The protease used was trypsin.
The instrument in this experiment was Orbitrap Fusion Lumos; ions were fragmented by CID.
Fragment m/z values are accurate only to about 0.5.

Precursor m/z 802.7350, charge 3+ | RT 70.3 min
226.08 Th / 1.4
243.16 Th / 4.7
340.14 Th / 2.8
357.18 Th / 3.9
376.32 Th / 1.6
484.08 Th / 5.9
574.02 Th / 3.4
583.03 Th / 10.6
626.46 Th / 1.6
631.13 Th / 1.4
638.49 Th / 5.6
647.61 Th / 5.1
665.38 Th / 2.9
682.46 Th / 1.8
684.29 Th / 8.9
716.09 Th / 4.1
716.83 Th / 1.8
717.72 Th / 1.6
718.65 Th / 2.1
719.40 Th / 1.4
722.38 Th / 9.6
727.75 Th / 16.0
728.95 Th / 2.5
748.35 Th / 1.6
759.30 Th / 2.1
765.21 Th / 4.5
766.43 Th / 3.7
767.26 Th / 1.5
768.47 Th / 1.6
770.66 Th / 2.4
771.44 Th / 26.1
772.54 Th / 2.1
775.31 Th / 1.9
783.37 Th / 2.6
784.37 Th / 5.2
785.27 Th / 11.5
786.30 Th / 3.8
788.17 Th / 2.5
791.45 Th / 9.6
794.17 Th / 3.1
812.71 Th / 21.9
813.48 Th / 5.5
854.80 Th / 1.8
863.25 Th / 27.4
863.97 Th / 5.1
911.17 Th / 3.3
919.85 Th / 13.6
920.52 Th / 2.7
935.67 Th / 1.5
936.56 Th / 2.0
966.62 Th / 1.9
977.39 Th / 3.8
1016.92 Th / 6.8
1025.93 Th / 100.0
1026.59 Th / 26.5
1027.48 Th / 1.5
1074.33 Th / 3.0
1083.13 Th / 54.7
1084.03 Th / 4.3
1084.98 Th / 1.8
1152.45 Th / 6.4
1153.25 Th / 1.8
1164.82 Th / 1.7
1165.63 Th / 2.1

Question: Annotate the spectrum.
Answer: {"y8^2": 583.03, "y9^2 +E": 647.61, "y10^2 +C[Carbamidomethyl]": 727.75, "y12^2 +GL": 812.71, "y13^2 +T": 863.25, "y14^2 +L": 919.85, "y16^2 +PD": 1025.93, "y16^3": 684.29, "y17^3 +N": 722.38, "b2 +NQ": 243.16, "b3 +N": 357.18, "b7": 783.37, "b3-NH3": 340.14, "b6-NH3": 665.38}

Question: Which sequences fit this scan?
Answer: NQNPDLTGLC[Carbamidomethyl]EPTPQDHIK[TMT6plex] [confident]

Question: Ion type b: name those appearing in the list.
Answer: b2, b3 and b7.